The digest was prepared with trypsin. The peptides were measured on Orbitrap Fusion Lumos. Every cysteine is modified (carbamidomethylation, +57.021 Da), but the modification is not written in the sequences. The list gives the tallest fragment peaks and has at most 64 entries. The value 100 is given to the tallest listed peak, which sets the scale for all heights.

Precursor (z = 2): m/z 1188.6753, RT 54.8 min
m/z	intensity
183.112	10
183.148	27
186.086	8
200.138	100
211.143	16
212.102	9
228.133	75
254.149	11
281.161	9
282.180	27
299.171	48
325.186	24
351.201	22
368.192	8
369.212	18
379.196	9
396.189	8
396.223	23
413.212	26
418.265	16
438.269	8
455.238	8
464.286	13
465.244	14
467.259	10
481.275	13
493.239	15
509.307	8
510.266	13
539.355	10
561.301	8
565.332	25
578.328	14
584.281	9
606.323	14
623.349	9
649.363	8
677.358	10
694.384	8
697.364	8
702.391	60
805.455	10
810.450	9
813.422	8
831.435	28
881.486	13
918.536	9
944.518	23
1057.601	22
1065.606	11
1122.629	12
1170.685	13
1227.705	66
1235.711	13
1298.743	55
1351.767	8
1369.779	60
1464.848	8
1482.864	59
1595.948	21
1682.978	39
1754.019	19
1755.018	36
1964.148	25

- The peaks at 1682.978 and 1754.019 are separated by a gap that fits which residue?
  The spacing of 71.041 matches alanine (A), whose residue mass is 71.037.

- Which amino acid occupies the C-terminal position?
  Lysine, i.e. K.

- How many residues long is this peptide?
  The peptide is 23 residues long.

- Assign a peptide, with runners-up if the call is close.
  #1 NIANPIASILAAGLLLEHFGLTK [0.99]

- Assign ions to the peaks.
  int PI-CO 183.148
int AN 186.086
a2 200.138
int PI 211.143
int NP 212.102
b2 228.133
b3-H2O 281.161
int PIA 282.180
b3 299.171
int NPI 325.186
int PIAS 369.212
b4-NH3 396.189
int IANP 396.223
b4 413.212
y4 418.265
int HFGL 455.238
b5-NH3 493.239
b5 510.266
y5 565.332
b6-NH3 606.323
b6 623.349
b7-NH3 677.358
b7 694.384
y6 702.391
y7-H2O 813.422
y7 831.435
y8 944.518
y9 1057.601
y10 1170.685
y11 1227.705
y12 1298.743
y13-H2O 1351.767
y13 1369.779
y14-H2O 1464.848
y14 1482.864
y15 1595.948
y16 1682.978
y17 1754.019
y17 iso1 1755.018
y19 1964.148